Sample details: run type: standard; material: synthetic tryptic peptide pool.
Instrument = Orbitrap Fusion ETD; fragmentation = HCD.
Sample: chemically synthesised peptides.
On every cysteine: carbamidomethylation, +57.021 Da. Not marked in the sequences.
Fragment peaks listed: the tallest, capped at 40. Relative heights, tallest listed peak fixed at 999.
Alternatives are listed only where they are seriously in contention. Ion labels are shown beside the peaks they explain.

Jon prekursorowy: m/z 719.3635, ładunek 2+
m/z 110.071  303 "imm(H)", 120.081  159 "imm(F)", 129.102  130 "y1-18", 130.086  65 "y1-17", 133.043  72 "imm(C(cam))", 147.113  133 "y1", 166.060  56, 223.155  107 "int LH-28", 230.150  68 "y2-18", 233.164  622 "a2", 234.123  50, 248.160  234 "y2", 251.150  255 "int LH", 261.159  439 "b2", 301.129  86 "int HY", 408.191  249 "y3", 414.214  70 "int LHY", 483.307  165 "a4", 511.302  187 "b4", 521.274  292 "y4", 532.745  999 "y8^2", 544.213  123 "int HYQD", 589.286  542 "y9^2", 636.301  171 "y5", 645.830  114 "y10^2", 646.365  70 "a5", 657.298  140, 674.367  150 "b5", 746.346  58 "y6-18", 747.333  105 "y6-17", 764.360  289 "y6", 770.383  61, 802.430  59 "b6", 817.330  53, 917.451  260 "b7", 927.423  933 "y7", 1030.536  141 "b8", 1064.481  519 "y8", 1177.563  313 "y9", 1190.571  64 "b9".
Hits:
* FILHYQDLCTK [secure]
Modified residues: only the fixed ones; Elemental formula: C66H100N16O18S; Calculated monoisotopic mass: 1436.7122 Da; Matched intensity: 96%; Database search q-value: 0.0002; Precursor neutral mass: 1436.712 Da